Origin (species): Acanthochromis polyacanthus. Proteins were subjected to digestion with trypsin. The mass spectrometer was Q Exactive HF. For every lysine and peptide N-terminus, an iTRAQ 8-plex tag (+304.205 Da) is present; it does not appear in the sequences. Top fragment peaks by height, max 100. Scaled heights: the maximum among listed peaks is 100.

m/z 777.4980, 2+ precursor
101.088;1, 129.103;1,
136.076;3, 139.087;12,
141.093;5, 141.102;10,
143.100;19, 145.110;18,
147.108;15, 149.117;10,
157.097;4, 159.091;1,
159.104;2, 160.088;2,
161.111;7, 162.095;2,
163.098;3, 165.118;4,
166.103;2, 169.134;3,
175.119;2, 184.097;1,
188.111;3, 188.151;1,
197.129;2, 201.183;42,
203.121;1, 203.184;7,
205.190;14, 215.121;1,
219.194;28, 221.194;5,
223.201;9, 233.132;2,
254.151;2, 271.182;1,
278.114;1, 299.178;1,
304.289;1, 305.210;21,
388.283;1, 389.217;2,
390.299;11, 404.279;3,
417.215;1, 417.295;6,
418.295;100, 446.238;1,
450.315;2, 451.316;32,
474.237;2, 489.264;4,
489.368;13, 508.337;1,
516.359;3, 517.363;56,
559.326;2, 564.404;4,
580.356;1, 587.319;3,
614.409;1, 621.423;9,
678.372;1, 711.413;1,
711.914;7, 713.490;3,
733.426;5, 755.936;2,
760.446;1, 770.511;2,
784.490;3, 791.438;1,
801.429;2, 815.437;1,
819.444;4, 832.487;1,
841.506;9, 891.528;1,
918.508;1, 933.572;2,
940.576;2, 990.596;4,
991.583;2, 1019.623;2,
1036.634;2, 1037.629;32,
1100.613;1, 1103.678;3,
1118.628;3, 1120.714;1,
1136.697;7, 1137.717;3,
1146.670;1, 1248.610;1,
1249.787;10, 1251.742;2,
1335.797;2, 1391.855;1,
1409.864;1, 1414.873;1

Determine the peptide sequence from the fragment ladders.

Precursor (2+) at m/z 777.4980: neutral mass 1552.981 Da.

y-ion series, C-terminus onward, starting at 19.018 (water plus a proton):
y1 451.316: +432.298 = K(+304.21)
y2 564.404: +113.088 = L/I
y3 621.423: +57.019 = G
y4 784.490: +163.067 = Y
y5 841.506: +57.016 = G
y6 940.576: +99.070 = V
y7 1037.629: +97.053 = P
y8 1136.697: +99.068 = V
MH+ exceeds the last y ion by 417.29, corresponding to L/I with the terminal +304.21

For the b series, read from the N-terminus and start from a proton (1.007):
b1 418.295: +417.288 = L/I with the terminal +304.21
b2 517.363: +99.068 = V
b3 614.409: +97.046 = P
b4 713.490: +99.081 = V
b5 770.511: +57.021 = G
b6 933.572: +163.061 = Y
b7 990.596: +57.024 = G
b8 1103.678: +113.082 = L/I
From the final b ion to the full peptide (MH+, water subtracted): 432.30 = K(+304.21)

Match = LVPVGYGIK, mass (calc.) = 1552.980 Da. Note that the steps do not separate L from I.

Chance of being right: 99%
Fragment assignments: 451.316 is y1 | 564.404 is y2 | 621.423 is y3 | 784.490 is y4 | 841.506 is y5 | 940.576 is y6 | 1037.629 is y7 | 1136.697 is y8 | 418.295 is b1 | 517.363 is b2 | 614.409 is b3 | 713.490 is b4 | 770.511 is b5 | 933.572 is b6 | 990.596 is b7 | 1103.678 is b8 | 390.299 is a1 | 489.368 is a2 | 129.103 is int. VG-CO | 157.097 is int. VG | 169.134 is int. VP-CO | 197.129 is int. VP | 254.151 is int. PVG | 278.114 is int. GYG | 417.215 is int. PVGY | 474.237 is int. PVGYG | 587.319 is int. PVGYGI | 136.076 is imm Y | 305.210 is tag ion